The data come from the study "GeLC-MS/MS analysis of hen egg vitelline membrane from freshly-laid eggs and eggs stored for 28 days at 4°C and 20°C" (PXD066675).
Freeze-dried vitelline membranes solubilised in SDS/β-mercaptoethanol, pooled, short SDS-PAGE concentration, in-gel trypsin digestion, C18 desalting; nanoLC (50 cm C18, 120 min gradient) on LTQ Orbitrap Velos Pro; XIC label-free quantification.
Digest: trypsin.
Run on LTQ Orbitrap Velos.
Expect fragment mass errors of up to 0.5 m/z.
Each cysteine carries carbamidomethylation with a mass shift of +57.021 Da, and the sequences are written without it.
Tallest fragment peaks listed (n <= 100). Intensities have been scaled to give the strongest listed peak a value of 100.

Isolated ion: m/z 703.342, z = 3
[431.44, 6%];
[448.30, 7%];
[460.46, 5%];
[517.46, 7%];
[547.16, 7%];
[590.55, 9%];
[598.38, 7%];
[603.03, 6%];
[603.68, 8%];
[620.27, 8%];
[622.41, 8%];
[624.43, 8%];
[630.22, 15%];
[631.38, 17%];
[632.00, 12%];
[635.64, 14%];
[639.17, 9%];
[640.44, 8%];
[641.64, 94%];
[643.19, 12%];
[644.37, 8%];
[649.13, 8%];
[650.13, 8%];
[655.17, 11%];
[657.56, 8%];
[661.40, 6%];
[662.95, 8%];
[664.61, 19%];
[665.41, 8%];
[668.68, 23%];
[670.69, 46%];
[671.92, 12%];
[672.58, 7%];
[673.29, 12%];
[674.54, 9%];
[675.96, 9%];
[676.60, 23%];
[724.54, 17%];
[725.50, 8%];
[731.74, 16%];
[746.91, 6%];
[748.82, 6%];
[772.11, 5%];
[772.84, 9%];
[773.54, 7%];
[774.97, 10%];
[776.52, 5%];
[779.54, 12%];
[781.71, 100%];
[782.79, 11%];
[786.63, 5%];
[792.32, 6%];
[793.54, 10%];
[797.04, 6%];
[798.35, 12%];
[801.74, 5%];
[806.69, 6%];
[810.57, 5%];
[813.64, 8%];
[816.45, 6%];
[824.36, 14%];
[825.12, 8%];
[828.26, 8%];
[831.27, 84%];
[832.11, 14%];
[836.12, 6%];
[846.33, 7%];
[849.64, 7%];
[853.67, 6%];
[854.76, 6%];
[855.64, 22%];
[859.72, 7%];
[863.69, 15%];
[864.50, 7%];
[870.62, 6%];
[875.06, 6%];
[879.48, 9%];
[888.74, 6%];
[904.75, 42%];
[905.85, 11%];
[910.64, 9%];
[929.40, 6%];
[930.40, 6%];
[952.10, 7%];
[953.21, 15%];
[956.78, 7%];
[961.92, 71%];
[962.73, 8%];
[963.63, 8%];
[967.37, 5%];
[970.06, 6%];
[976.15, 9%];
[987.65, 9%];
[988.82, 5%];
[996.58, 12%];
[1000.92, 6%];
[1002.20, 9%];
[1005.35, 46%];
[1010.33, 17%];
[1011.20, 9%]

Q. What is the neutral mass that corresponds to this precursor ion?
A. By the relation M = (m/z − 1.00728) × 3, M is 2107.004 Da.

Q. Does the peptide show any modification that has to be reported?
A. Yes. Modification(s): oxidation on M4.

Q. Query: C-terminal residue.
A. It is lysine (K).

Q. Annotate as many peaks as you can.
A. 776.52: y5, 631.38: y10 2+, 724.54: y12 2+, 781.71: y13 2+, 831.27: y14 2+, 904.75: y15 2+, 961.92: y16 2+, 641.64: y16 3+, 1005.35: y17 2+, 670.69: y17 3+, 448.30: b4, 547.16: b5, 661.40: b6

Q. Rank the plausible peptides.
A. VSNM(ox)VNADGLEVSWWKEK
Chance of being right: 0.99
Alternatives: none